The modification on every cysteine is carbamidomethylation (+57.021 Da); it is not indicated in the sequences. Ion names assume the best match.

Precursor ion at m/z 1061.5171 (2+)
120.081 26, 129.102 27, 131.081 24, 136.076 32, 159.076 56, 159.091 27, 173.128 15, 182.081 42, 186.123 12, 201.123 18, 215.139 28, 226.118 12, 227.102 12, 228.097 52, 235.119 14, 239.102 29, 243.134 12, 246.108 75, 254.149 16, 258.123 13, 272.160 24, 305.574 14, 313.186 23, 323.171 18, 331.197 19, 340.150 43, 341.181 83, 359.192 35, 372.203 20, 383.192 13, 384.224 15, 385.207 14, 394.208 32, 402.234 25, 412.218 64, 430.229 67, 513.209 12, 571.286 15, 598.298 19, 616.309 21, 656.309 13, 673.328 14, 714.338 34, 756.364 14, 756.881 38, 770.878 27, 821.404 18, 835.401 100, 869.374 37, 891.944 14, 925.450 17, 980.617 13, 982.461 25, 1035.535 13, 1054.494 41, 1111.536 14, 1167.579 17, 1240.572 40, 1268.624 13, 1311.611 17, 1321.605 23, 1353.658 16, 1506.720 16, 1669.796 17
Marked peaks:
ion	m/z
y1	182.081
y2	239.102
y3	340.150
y12	1321.605
y14	1506.720
b2	159.076
b3	246.108
b4	359.192
b5	430.229
b6	616.309
b7	673.328
b10	1035.535
b14^2+	714.338
b15^2+	770.878
b16	1669.796
b16^2+	835.401
b17^2+	891.944
b3-H2O	228.097
b4-H2O	341.181
b5-H2O	412.218
b6-H2O	598.298
a2	131.081
a4	331.197
a5	402.234
int. SL-CO	173.128
int. GK	186.123
int. SL	201.123
int. IT	215.139
int. PH	235.119
int. LE	243.134
int. ASL-H2O	254.149
int. AW	258.123
int. ASL	272.160
int. WGK	372.203
int. PHYD	513.209
imm(Y)	136.076
imm(W)	159.091
Peptide candidates: {"SASLAWGKPHYDGGLEITGY": "99%"}
Mods: none; Theoretical neutral mass: 2121.0167 Da; Error: +1.4 ppm; Share of listed intensity explained: 68%; Cleavages seen: 14 of 19; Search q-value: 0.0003; Protein match: Titin (Ttn, A2ASS6); Position in protein: 22477-22496; Peptide ends: one end was not made by the enzyme

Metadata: The material is from Mus musculus. Experimental condition: treatment: pulsed SILAC heavy lysine diet. The digest was prepared with trypsin. Fragmentation = HCD.